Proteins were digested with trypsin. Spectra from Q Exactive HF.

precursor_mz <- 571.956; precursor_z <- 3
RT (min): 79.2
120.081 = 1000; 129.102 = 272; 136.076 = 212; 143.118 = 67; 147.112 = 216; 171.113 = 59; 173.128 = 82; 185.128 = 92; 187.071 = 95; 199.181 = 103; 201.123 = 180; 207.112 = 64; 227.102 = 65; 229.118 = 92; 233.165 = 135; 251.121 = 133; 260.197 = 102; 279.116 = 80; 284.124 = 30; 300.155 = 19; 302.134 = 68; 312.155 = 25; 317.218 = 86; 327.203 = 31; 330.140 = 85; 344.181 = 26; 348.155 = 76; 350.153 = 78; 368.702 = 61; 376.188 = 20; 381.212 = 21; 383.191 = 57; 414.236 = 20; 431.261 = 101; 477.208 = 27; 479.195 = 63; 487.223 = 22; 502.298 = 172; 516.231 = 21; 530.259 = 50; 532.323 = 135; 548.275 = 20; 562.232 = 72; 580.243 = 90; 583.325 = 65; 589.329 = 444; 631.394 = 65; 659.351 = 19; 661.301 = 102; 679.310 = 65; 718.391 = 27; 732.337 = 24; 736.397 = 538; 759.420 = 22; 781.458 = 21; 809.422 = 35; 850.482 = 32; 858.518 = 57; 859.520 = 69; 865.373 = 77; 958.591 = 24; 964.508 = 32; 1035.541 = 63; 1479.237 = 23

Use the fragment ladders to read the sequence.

Precursor m/z 571.956 at 3+ works out to 1712.846 Da neutral mass.

y series (read from the C-terminus; start 19.018, water plus a proton):
y1 147.112: +128.094 = K
y2 260.197: +113.085 = L/I
y3 317.218: +57.021 = G
y4 431.261: +114.043 = N
y5 502.298: +71.037 = A
y6 589.329: +87.031 = S
y7 736.397: +147.068 = F
y9 964.508: +228.111 = possibly D + L/I, or E + V, or M + P (order not shown)
y10 1035.541: +71.033 = A
From the last y ion to the whole peptide (MH+): 678.31 = residues left unassigned

b ions read from the N-terminal end; the starting point is a proton (1.007):
b2 279.116: +278.109 = possibly D + Y, or F + M (order not shown)
b3 350.153: +71.037 = A
b4 479.195: +129.042 = E
b5 580.243: +101.048 = T
b6 679.310: +99.067 = V
b? 865.373: +186.063 = possibly W, or A + D, or E + G (order not shown)

Joining the ladders at b 865.373 and y 964.508: 115.02 = D
Joining the ladders at b 865.373 and y 736.397: 113.09 = L/I

So far the sequence reads <gap 278.109>AETVADLFSANGLK, with masses in place of the unread parts. L is written for L/I.

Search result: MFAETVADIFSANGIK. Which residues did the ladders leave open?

278.109 = MF (calculated 278.109)
Its calculated mass is 1712.844 Da, and the precursor gives 1712.846.

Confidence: confident, 99%
Peaks accounted for: 120.081: imm F; 129.102: y1-H2O; 143.118: int(VA-CO); 147.112: y1; 171.113: int(VA); 173.128: int(TV-CO); 187.071: int(AD); 201.123: int(TV); 229.118: int(DI); 251.121: a2; 260.197: y2; 279.116: b2; 284.124: int(AET-H2O); 300.155: int(ADI); 302.134: int(AET); 317.218: y3; 330.140: int(SANG); 348.155: int(FAE); 350.153: b3; 368.702: y7^2; 376.188: int(DIF); 414.236: y4-NH3; 431.261: y4; 479.195: b4; 502.298: y5; 562.232: b5-H2O; 580.243: b5; 589.329: y6; 661.301: b6-H2O; 679.310: b6; 718.391: y7-H2O; 732.337: b7-H2O; 736.397: y7; 865.373: b8; 964.508: y9; 1035.541: y10